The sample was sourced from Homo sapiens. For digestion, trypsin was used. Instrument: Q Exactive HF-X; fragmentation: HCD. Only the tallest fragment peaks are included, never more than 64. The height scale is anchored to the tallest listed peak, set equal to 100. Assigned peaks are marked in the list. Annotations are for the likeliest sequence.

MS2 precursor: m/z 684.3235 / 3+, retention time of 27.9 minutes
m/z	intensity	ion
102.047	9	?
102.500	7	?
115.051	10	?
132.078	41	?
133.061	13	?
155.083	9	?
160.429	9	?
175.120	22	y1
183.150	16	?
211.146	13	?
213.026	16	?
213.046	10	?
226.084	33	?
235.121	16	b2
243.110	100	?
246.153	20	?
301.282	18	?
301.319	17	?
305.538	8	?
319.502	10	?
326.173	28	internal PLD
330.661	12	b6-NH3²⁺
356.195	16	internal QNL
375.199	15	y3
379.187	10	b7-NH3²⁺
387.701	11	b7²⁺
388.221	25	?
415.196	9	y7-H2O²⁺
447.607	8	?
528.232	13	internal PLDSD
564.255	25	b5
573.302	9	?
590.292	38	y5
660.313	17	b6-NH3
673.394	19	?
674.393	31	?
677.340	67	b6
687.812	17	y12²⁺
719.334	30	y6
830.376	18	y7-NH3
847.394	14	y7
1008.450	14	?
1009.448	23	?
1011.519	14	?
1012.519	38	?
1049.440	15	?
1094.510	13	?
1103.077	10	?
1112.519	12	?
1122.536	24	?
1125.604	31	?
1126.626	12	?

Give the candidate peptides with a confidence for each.
PHSQNLPLDSDQESQEAR
Match probability: 0.99